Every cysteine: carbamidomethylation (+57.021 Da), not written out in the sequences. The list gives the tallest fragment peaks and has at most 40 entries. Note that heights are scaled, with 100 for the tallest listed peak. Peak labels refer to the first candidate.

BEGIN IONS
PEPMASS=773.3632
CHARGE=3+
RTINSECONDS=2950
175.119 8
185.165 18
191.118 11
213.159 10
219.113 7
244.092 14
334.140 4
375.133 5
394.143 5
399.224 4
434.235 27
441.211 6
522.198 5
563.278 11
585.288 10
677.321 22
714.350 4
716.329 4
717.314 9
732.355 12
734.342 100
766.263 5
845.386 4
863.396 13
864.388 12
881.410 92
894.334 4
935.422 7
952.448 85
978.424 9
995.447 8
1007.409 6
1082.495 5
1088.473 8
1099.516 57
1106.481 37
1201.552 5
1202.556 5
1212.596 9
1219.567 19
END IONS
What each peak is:
y1: 175.119
y4: 434.235
y5: 563.278
y6: 677.321
y7: 734.342
y8: 881.410
y8^2: 441.211
y9: 952.448
y10: 1099.516
y11: 1212.596
b2: 213.159
b4: 399.224
b6: 585.288
b7: 732.355
b8: 863.396
b9: 978.424
b10: 1106.481
b11: 1219.567
y7-H2O: 716.329
y7-NH3: 717.314
y8-NH3: 864.388
y9-NH3: 935.422
y10-NH3: 1082.495
b7-H2O: 714.350
b8-H2O: 845.386
b10-H2O: 1088.473
b11-H2O: 1201.552
a2: 185.165
int(FA-CO): 191.118
int(FA): 219.113
int(DQ): 244.092
int(GEF): 334.140
int(MDQ): 375.133
int(FMD): 394.143
int(FMDQ): 522.198
b11-H2O 13C: 1202.556
Suggested sequence: LVGEGEFMDQLFAFGNEGTTR [99%]
PTMs: none; Molecular formula: C102H152N26O34S; Precursor error: -0.3 ppm; Share of listed intensity explained: 97%; Cleavages seen: 15 of 20; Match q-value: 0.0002; Observed mass: 2317.068 Da

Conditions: Organism: Pocillopora acuta. Sample conditions: material: whole larvae (pool of 10); time: planula larva. Cleavage enzyme: trypsin. Acquired on Q Exactive HF with HCD.